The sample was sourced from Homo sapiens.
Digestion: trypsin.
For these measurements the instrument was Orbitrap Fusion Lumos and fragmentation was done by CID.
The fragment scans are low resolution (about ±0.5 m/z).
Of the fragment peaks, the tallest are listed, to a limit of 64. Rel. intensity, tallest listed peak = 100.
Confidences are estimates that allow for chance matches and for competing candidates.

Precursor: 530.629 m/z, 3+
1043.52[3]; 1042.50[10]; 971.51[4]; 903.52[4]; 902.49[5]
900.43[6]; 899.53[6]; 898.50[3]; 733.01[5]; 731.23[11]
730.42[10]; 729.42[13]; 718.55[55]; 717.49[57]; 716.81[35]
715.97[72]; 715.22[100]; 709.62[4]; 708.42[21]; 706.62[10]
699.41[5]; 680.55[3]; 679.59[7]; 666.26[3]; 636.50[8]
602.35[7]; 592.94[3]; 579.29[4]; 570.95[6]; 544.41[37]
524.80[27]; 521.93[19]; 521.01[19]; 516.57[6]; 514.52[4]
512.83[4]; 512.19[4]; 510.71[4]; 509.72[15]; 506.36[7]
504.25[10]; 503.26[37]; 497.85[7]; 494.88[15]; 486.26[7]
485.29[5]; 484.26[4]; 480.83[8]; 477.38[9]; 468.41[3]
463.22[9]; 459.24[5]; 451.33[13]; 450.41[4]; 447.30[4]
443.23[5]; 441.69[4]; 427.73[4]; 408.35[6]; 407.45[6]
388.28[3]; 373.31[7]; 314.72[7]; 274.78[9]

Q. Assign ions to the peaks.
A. 503.26 -> y5+ | 602.35 -> y6+ | 1042.50 -> y12+ | 274.78 -> b2++ | 459.24 -> b7++ | 494.88 -> b8++ | 544.41 -> b9++ | 592.94 -> b10++ | 636.50 -> b11++ | 708.42 -> b13++ | 485.29 -> y5-H2O+ | 899.53 -> b7-H2O+ | 524.80 -> precursor-H2O+++ | 504.25 -> y5+ isotope | 1043.52 -> y12+ isotope

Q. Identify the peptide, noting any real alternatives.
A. [+304.2071]-SRPAGGSAVPSSGR
Chance of being right: 99%
Close rivals: -

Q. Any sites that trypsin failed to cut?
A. No site was missed.

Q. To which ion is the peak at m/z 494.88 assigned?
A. m/z 494.88 represents b8++, namely the first 8 residues (SRPAGGSA), charge 2+.